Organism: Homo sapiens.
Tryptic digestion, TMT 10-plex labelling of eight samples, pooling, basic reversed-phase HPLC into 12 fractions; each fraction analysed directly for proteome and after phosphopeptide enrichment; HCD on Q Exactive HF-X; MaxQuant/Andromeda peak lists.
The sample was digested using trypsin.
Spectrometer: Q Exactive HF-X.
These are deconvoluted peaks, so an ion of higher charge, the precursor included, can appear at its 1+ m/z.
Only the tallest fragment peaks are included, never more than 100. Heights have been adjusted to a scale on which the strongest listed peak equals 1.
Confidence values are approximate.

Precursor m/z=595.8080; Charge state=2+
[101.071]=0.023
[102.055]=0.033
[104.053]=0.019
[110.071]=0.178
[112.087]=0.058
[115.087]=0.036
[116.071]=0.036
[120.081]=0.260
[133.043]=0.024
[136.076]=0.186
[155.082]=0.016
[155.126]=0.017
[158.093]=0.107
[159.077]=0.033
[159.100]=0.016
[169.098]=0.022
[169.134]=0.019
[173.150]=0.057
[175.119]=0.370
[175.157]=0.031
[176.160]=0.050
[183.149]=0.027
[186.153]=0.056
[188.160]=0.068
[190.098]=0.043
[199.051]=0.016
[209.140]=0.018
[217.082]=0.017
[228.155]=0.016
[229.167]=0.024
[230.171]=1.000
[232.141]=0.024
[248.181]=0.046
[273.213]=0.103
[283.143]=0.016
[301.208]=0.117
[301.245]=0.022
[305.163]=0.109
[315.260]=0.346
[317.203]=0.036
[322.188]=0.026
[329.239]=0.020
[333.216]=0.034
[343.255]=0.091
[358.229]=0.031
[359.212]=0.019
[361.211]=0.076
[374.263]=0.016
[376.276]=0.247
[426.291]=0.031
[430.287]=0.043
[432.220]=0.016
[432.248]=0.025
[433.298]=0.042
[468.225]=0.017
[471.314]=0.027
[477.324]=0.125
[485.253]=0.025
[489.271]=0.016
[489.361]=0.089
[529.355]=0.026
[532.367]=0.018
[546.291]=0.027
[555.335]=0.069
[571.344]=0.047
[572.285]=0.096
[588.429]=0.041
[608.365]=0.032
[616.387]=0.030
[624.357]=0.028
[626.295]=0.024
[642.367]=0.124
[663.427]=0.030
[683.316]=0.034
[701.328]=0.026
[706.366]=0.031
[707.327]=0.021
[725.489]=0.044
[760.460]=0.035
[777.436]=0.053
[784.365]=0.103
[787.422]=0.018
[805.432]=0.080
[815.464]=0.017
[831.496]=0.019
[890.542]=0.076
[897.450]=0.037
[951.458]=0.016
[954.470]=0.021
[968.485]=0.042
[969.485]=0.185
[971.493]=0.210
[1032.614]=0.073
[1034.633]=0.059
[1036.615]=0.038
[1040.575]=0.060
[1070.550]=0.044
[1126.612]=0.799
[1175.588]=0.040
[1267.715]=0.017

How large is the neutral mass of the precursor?
The m/z less the proton mass (1.00728), all multiplied by 2, is 1189.601 Da.

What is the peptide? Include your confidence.
#1 (+229.16)-IM(+15.99)ESYFR | 99%

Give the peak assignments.
230.171 -> cleaved tag, 175.119 -> y1, 315.260 -> a1, 120.081 -> immonium F, 136.076 -> immonium Y, 642.367 -> b4-64, 305.163 -> y2-17, 158.093 -> y1-17, 784.365 -> y6-64, 572.285 -> y4, 343.255 -> b1, 805.432 -> b5-64, 555.335 -> b3-64, 112.087 -> immonium R-17, 683.316 -> y5-18, 102.055 -> immonium E, 426.291 -> b2-64, 706.366 -> b4, 701.328 -> y5, 322.188 -> y2, 485.253 -> y3, 104.053 -> immonium M, 468.225 -> y3-17

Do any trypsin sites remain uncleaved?
None.

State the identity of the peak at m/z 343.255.
Peak at m/z 343.255, assigned b1: the first residue (I), charge 1+.